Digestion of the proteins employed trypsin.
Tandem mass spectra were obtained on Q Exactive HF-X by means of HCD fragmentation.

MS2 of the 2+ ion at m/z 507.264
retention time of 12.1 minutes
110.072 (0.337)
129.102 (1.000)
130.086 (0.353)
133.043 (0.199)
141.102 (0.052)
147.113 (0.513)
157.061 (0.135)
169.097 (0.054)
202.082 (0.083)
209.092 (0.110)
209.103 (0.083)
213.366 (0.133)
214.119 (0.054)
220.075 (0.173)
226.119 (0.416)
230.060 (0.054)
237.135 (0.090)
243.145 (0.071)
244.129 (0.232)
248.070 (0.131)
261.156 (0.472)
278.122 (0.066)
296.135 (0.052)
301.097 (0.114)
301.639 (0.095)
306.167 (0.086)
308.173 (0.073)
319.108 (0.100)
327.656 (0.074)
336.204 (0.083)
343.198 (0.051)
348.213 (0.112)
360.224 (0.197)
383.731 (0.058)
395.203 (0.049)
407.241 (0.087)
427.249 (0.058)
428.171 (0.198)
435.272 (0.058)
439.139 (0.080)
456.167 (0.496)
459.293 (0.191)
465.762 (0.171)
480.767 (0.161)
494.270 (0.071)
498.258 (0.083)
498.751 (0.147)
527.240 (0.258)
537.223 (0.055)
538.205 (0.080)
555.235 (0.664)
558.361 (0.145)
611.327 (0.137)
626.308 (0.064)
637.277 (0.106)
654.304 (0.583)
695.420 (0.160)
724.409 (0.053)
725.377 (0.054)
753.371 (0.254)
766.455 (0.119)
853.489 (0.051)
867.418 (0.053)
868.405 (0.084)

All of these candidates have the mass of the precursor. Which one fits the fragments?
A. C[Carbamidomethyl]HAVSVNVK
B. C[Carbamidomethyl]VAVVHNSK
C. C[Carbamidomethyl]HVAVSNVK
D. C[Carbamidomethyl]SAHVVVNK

The answer is D, C[Carbamidomethyl]SAHVVVNK.

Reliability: high
What each peak is:
| m/z | ion |
|---|---|
| 147.113 | y1 |
| 261.156 | y2 |
| 360.224 | y3 |
| 459.293 | y4 |
| 558.361 | y5 |
| 695.420 | y6 |
| 348.213 | y6^2 |
| 766.455 | y7 |
| 383.731 | y7^2 |
| 853.489 | y8 |
| 427.249 | y8^2 |
| 248.070 | b2 |
| 319.108 | b3 |
| 456.167 | b4 |
| 555.235 | b5 |
| 278.122 | b5^2 |
| 654.304 | b6 |
| 327.656 | b6^2 |
| 753.371 | b7 |
| 867.418 | b8 |
| 129.102 | y1-H2O |
| 130.086 | y1-NH3 |
| 243.145 | y2-H2O |
| 244.129 | y2-NH3 |
| 343.198 | y3-NH3 |
| 230.060 | b2-H2O |
| 301.097 | b3-H2O |
| 537.223 | b5-H2O |
| 133.043 | a1 |
| 220.075 | a2 |
| 428.171 | a4 |
| 527.240 | a5 |
| 626.308 | a6 |
| 725.377 | a7 |
| 498.258 | parent-H2O^2 |
| 498.751 | parent-NH3^2 |
| 209.103 | int AH |
| 214.119 | int VN |
| 237.135 | int HV |
| 296.135 | int SAH |
| 308.173 | int AHV |
| 336.204 | int HVV |
| 395.203 | int SAHV |
| 407.241 | int AHVV |
| 435.272 | int HVVV |
| 110.072 | Imm-H |